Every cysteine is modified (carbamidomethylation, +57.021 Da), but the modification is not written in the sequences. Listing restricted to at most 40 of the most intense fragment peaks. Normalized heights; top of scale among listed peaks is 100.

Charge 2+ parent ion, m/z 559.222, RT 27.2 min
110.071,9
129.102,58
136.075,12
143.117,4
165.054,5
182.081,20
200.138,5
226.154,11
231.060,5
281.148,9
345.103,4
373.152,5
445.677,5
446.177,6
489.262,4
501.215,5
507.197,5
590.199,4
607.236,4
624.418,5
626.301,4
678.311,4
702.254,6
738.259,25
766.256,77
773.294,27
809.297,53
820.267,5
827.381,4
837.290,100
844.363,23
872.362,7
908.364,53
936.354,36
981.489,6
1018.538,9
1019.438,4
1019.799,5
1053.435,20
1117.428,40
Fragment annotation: y1 +Y at 182.081, y2 +V at 281.148, y5 +HHA at 626.301, b2 +DD at 231.060, b3 +N at 345.103, b6 +M(+15.99)HH at 766.256, b7 +A at 837.290, b8 +V at 936.354, b6-CH4SO at 702.254, b7-CH4SO at 773.294, b7-NH3 at 820.267, b8-CH4SO at 872.362, a6 at 738.259, a7 at 809.297, a8 at 908.364, prec at 1117.428, H immonium at 110.071, Y immonium at 136.075
Best match: DDNM(+15.99)HHAVY (99%)
Modifications: oxidation on M4
Formula: C46H64N14O17S
Calculated mass: 1116.4295 Da
Matched intensity: 71%
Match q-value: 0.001
From protein: SLAIN motif-containing protein 2 (SLAIN2, Q9P270)

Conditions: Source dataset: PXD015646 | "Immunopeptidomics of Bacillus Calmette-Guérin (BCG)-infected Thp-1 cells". Experimental condition: organism: Homo sapiens infected with Mycobacterium bovis BCG; strain: THP-1; material: macrophage-like cells (PMA-differentiated); treatment: infection with BCG-GFP; extract: HLA class I-bound peptides (W6/32 immunoprecipitation); fraction: pooled odd HPLC fractions. Enzyme: none (no digestion step). Analysis was carried out on Orbitrap Fusion Lumos.